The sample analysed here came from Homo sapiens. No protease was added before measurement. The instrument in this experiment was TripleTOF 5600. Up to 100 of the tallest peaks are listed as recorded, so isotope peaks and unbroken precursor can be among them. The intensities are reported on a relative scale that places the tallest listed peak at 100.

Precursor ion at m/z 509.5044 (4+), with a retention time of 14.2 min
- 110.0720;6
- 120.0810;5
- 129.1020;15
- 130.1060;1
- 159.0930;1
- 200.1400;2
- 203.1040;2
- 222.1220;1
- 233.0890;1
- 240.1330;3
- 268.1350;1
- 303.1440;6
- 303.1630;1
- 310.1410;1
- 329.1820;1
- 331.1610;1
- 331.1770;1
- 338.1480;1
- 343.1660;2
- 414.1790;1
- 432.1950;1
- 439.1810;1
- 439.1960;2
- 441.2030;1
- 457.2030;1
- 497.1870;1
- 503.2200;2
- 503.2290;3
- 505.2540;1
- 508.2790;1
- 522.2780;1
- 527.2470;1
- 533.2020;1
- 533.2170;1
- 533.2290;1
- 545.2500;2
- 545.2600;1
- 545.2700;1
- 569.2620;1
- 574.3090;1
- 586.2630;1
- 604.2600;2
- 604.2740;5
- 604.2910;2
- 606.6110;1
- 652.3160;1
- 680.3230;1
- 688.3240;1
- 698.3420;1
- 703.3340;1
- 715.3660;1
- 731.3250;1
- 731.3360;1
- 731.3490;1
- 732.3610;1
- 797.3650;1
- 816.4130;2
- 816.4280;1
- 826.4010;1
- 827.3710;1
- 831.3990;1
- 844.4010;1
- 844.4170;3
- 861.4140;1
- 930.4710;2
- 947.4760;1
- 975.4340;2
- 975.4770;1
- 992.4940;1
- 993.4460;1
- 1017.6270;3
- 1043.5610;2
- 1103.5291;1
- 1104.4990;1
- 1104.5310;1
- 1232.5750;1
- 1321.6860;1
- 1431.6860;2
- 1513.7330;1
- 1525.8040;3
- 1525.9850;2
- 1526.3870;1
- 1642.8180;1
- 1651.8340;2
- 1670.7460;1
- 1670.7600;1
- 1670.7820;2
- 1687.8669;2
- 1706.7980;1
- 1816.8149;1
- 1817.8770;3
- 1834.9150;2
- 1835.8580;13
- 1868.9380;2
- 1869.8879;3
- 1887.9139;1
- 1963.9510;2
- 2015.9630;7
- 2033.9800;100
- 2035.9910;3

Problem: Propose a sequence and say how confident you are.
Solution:
1) AKEMQRWIMEKTAEHF	secure, 99%

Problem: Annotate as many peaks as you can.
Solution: 303.1440: y2+, 432.1950: y3+, 503.2290: y4+, 604.2740: y5+, 732.3610: y6+, 861.4140: y7+, 1706.7980: y13+, 1835.8580: y14+, 1963.9510: y15+, 200.1400: b2+, 329.1820: b3+, 930.4710: b7+, 1043.5610: b8+, 522.2780: b8++, 652.3160: b10++, 1431.6860: b11+, 1869.8879: b15+, 414.1790: y3-H2O+, 586.2630: y5-H2O+, 715.3660: y6-NH3+, 844.4010: y7-NH3+, 975.4340: y8-NH3+, 1817.8770: y14-H2O+, 505.2540: prec-NH3++++, 338.1480: internal AEH, 439.1960: internal TAEH, 545.2500: internal EMQR, 110.0720: immonium H, 120.0810: immonium F, 159.0930: immonium W

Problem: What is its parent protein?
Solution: 45 kDa calcium-binding protein (SDF4, Q9BRK5), residues 120 to 135.